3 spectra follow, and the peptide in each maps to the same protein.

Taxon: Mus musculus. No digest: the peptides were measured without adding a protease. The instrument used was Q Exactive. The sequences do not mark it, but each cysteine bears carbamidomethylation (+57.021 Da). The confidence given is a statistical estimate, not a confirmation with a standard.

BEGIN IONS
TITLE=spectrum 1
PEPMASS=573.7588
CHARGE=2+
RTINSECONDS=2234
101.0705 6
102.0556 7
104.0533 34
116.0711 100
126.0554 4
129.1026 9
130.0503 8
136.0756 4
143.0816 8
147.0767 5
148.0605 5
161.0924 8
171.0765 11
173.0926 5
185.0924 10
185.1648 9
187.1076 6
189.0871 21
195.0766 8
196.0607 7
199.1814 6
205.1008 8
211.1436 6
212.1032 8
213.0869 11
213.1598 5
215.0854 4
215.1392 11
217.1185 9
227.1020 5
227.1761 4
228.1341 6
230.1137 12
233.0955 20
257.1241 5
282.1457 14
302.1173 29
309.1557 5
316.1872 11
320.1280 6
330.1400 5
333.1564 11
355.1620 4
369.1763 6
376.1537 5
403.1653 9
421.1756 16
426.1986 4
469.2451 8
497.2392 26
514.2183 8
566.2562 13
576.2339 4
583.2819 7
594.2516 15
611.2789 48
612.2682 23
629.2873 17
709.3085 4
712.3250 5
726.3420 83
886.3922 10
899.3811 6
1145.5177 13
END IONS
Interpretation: STMTPPSSGANP
Certainty: high, 99%
Annotated peaks:
116.07,y_1+ +P
230.11,y_2+ +N
629.29,y_7+
726.34,y_8+ +P
189.09,b_2+ +ST
320.13,b_3+ +M
421.18,b_4+ +T
212.10,y_2-H2O+
213.09,y_2-NH3+
611.28,y_7-H2O+
612.27,y_7-NH3+
171.08,b_2-H2O+
302.12,b_3-H2O+
403.17,b_4-H2O+
161.09,a_2+
185.09,internal-PS
205.10,internal-TM-CO
215.09,internal-TM-H2O
233.10,internal-TM
282.15,internal-PPS
330.14,internal-SGAN
369.18,internal-PPSS
426.20,internal-PPSSG
497.24,internal-PPSSGA
104.05,imm M

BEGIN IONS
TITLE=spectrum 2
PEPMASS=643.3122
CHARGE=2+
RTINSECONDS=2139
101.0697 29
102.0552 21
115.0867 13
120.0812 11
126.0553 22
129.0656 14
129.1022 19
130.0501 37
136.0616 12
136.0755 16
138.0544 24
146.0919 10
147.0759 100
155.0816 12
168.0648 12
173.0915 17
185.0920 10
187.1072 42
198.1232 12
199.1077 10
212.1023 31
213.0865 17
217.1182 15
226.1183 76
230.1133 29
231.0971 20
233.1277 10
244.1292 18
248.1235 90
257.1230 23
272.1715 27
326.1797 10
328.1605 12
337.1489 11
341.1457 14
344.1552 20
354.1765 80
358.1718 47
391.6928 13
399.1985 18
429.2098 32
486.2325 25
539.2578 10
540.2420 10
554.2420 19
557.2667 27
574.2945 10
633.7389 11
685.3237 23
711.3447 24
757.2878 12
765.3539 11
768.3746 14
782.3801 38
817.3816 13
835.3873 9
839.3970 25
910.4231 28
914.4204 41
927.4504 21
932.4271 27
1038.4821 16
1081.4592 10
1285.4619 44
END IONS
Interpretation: PQQPPYAGAQTQ
Certainty: high, 99%
Annotated peaks:
147.08,y_1+ +Q
248.12,y_2+ +T
835.39,y_8+
226.12,b_2+ +PQ
354.18,b_3+ +Q
711.34,b_6+ +PPY
782.38,b_7+ +A
839.40,b_8+ +G
129.07,y_1-H2O+
130.05,y_1-NH3+
230.11,y_2-H2O+
231.10,y_2-NH3+
358.17,y_3-H2O+
429.21,y_4-H2O+
486.23,y_5-H2O+
557.27,y_6-H2O+
817.38,y_8-H2O+
337.15,b_3-NH3+
765.35,b_7-NH3+
198.12,a_2+
326.18,a_3+
257.12,internal-QQ
328.16,internal-AGAQ
101.07,imm Q
136.08,imm Y

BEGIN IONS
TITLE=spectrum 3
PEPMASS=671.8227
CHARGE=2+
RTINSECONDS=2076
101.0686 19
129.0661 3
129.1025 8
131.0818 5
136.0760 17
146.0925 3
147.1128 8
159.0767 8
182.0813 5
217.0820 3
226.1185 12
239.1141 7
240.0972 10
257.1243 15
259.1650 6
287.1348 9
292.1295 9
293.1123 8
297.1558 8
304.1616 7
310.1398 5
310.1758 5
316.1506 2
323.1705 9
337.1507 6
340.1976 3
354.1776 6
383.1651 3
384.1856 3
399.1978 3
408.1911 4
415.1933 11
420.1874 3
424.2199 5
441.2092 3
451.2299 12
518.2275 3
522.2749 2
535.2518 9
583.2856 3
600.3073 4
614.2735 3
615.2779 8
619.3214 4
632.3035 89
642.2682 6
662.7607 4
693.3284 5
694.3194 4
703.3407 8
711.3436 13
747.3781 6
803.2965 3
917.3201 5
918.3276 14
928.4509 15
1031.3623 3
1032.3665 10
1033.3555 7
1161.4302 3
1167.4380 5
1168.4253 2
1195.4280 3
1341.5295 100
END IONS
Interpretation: SAQQPQAPPQQY
Certainty: high, 99%
Annotated peaks:
182.08,y_1+ +Y
310.14,y_2+ +Q
535.25,y_4+ +PQ
632.30,y_5+ +P
703.34,y_6+ +A
928.45,y_8+ +PQ
159.08,b_2+ +SA
287.13,b_3+ +Q
415.19,b_4+ +Q
711.34,b_7+ +PQA
292.13,y_2-H2O+
293.11,y_2-NH3+
420.19,y_3-H2O+
518.23,y_4-NH3+
615.28,y_5-NH3+
693.33,b_7-H2O+
694.32,b_7-NH3+
131.08,a_2+
297.16,internal-PQA
323.17,internal-PPQ
354.18,internal-QQP
451.23,internal-PPQQ
619.32,internal-PQAPPQ
136.08,imm Y

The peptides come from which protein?
TFG protein (Tfg, Q9Z1A1).

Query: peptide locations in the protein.
PQQPPYAGAQTQ (224-235), SAQQPQAPPQQY (254-265), STMTPPSSGANP (366-377).

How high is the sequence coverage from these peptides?
Coverage = 36/397 residues = 9%.